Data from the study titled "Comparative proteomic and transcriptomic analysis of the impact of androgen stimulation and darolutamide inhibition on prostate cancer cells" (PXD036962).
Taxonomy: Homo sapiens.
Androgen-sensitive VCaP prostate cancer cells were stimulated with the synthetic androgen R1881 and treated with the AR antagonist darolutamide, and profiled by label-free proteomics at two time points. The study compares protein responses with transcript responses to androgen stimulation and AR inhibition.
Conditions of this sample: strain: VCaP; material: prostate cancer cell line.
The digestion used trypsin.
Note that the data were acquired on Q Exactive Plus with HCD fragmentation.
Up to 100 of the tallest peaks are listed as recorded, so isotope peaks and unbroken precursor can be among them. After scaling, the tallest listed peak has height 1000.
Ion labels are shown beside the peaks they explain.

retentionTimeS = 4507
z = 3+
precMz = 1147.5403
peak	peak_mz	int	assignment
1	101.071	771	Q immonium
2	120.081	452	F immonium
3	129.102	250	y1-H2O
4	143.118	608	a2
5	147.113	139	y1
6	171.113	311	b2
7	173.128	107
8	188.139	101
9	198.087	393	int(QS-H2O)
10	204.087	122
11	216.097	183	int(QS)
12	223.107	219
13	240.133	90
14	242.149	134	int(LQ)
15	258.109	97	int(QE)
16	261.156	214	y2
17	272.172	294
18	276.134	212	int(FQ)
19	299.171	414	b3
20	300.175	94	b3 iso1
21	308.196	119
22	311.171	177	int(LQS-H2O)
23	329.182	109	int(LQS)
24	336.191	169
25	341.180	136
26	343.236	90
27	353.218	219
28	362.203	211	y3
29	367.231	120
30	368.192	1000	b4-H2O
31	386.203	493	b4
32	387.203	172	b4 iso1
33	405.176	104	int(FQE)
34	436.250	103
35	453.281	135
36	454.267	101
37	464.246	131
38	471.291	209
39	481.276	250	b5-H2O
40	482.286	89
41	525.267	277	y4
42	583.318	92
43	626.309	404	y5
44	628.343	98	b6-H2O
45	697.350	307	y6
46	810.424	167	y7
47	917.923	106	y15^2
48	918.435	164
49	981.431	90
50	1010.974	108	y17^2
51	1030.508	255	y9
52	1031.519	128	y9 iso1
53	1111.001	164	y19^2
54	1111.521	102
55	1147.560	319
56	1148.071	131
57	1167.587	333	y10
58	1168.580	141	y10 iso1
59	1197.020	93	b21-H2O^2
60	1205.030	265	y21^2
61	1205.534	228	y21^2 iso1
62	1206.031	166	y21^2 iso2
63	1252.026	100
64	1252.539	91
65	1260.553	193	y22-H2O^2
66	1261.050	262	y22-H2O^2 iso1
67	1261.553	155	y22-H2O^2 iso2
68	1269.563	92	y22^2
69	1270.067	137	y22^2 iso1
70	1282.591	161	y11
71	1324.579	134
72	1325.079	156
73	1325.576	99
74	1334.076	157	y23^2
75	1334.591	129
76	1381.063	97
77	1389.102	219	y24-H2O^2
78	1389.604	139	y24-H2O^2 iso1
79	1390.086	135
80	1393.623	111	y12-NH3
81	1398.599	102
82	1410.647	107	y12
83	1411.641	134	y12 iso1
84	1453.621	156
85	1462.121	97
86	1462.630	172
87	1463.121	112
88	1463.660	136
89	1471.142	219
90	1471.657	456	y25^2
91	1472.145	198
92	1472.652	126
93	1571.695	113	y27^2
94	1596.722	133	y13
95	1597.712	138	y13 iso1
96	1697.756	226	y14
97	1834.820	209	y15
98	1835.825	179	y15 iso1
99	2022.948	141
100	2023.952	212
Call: GLQSIFQEQ[+0.9840]GMAESVHTWQDHGYLATYTNK
Confidence: firm, 98%
Chemical formula: C152H222N40O50S
Explained intensity: 69%
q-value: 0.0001
Order taken from the database: G1-L2, F6-Q7, G10-M11, A12-E13, S14-V15, G22-Y23